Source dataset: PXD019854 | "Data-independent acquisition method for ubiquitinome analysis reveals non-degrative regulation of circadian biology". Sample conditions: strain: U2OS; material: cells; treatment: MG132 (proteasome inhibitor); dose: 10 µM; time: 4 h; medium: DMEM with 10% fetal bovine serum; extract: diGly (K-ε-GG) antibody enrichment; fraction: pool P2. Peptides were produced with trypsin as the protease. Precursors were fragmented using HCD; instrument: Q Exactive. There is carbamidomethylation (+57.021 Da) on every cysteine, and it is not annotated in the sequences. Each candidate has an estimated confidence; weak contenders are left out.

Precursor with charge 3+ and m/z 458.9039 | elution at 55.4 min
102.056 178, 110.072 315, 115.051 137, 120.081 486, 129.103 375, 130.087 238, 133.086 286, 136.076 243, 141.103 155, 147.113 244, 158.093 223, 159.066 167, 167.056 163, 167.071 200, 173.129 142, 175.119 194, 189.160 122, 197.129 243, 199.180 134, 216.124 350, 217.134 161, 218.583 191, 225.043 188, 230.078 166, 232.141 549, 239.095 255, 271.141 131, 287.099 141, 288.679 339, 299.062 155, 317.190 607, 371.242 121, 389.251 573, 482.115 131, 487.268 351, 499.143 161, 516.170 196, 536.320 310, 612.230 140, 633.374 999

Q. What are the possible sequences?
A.
* NDNGDLLPFK[GG]K - confident, 99%

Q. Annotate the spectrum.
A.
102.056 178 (unknown), 110.072 315 (unknown), 115.051 137 (unknown), 120.081 486 (immonium F), 129.103 375 (y1-H2O), 130.087 238 (y1-NH3), 133.086 286 (unknown), 136.076 243 (unknown), 141.103 155 (unknown), 147.113 244 (y1), 158.093 223 (unknown), 159.066 167 (unknown), 167.056 163 (unknown), 167.071 200 (unknown), 173.129 142 (unknown), 175.119 194 (unknown), 189.160 122 (unknown), 197.129 243 (unknown), 199.180 134 (unknown), 216.124 350 (unknown), 217.134 161 (unknown), 218.583 191 (unknown), 225.043 188 (unknown), 230.078 166 (b2), 232.141 549 (unknown), 239.095 255 (unknown), 271.141 131 (unknown), 287.099 141 (internal-DNG), 288.679 339 (unknown), 299.062 155 (unknown), 317.190 607 (y4^2), 371.242 121 (y2-H2O), 389.251 573 (y2), 482.115 131 (unknown), 487.268 351 (internal-PFK[GG]), 499.143 161 (b5-NH3), 516.170 196 (b5), 536.320 310 (y3), 612.230 140 (b6-NH3), 633.374 999 (y4)

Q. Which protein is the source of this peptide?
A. 1-acyl-sn-glycerol-3-phosphate acyltransferase beta (AGPAT2, O15120), residues 176 to 186.

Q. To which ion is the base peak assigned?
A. m/z 633.374: y4, the last 4 residues (PFKK), charge 1+.